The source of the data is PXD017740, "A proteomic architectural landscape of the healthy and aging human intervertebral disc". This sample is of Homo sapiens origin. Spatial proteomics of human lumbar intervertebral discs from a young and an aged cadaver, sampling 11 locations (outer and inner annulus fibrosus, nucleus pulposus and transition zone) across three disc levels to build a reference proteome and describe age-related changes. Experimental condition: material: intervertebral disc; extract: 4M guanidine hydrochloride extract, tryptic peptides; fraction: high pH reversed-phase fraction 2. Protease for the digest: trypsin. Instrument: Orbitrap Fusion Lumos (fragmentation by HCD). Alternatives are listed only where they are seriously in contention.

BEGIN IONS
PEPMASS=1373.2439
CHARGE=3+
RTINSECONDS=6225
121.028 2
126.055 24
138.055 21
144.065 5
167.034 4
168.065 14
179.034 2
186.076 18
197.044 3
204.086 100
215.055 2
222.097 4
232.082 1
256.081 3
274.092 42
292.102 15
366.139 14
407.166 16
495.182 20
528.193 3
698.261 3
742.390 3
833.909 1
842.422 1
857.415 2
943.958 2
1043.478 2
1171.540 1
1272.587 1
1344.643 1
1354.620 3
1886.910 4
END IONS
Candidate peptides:
1) LANLTQGEDQYYLR with an N-glycan of about 2434 Da, composition not settled [fairly confident]
Peak identities: 138.055 HexNAc fragment oxonium, 144.065 HexNAc fragment oxonium, 168.065 HexNAc-2H2O oxonium, 186.076 HexNAc-H2O oxonium, 204.086 HexNAc oxonium, 274.092 NeuAc-H2O oxonium, 292.102 NeuAc oxonium, 366.139 HexHexNAc oxonium, 528.193 Hex2HexNAc oxonium, 742.390 y5, 842.422 Y0^2, 857.415 y6, 943.958 Y1^2, 1043.478 y8, 1171.540 y9, 1272.587 y10, 1886.910 Y1